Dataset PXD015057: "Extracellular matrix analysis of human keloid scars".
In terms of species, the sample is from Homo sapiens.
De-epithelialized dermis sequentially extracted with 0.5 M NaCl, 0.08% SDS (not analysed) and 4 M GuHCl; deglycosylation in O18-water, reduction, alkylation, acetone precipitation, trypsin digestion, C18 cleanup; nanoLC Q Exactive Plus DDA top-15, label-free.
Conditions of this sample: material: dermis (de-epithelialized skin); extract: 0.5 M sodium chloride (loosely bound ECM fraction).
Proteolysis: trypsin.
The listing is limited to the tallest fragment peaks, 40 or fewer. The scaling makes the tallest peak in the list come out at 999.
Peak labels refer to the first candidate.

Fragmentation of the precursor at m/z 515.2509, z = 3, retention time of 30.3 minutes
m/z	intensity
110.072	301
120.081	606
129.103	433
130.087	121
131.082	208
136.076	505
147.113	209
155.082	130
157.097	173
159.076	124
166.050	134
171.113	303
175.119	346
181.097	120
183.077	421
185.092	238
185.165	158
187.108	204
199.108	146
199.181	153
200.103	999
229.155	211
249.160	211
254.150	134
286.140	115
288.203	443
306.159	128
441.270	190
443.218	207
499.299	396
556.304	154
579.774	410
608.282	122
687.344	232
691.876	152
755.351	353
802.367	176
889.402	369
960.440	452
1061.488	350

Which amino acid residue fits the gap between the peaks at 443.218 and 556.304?
The observed gap, 113.086, agrees with the residue mass of leucine or isoleucine (L/I), 113.084.

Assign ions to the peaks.
175.119 = y1 | 306.159 = y2 | 443.218 = y3 | 556.304 = y4 | 687.344 = y5 | 802.367 = y6 | 889.402 = y7 | 960.440 = y8 | 1061.488 = y9 | 579.774 = y10++ | 200.103 = b2 | 183.077 = b2-NH3 | 131.082 = int. AS-CO | 157.097 = int. SP-CO | 159.076 = int. AS | 171.113 = int. PT-CO | 181.097 = int. PT-H2O | 185.092 = int. SP | 187.108 = int. VS | 199.108 = int. PT | 286.140 = int. SPT | 110.072 = imm(H)

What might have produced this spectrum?
AQVSPTASDMLHMR
Confidence: secure, 99%
Lower-ranked matches: none found